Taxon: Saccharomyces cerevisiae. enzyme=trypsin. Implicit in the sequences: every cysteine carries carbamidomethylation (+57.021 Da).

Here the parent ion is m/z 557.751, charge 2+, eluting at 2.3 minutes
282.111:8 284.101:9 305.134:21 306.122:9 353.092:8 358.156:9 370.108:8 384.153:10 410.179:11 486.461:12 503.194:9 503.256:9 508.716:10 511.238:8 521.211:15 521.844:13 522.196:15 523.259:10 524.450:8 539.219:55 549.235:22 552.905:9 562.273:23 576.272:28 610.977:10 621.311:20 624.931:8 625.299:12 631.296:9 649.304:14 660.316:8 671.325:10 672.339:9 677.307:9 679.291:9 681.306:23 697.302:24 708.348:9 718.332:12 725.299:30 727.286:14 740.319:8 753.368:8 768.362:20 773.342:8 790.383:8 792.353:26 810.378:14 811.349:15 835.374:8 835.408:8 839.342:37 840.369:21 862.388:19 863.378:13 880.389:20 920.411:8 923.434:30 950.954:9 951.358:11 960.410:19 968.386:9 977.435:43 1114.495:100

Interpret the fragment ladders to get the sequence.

For precursor m/z 557.751 and charge 2+: neutral mass 1113.487 Da.

With water plus a proton (19.018) as the starting point, the y ladder from the C-terminus reads:
y? 576.272: +557.254 = unidentified residues
y? 792.353: +216.081 = maybe D + T, or E + S; order not shown
y? 920.411: +128.058 = Q
y? 977.435: +57.024 = G
From the end of the y ladder to the whole peptide (MH+): 137.06 = H

b series, read from the N-terminus, beginning at a proton (1.007):
b? 410.179: +409.172 = unidentified residues
b? 539.219: +129.040 = E
b? 725.299: +186.080 = W
b? 839.342: +114.043 = N
b? 968.386: +129.044 = E
MH+ less water exceeds the last b ion by 128.10, corresponding to K

Given the precursor mass, the b ion at 410.179 and the y ion at 792.353 break bonds that are 87.03 apart: S

The peptide in the match is HGQSEWNEK, at 1113.484 Da by calculation.

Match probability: 99%
Matched peaks:
| m/z | ion |
|---|---|
| 1114.495 | p |
| 539.219 | b5 |
| 977.435 | y8 |
| 839.342 | b7 |
| 725.299 | b6 |
| 576.272 | y4 |
| 792.353 | y6 |
| 697.302 | a6 |
| 549.235 | p-NH3^2 |
| 305.134 | b3-H2O |
| 960.410 | y8-NH3 |
| 521.211 | b5-H2O |
| 811.349 | a7 |
| 522.196 | b5-NH3 |
| 951.358 | b8-NH3 |
| 410.179 | b4 |
| 968.386 | b8 |
| 306.122 | b3-NH3 |
| 920.411 | y7 |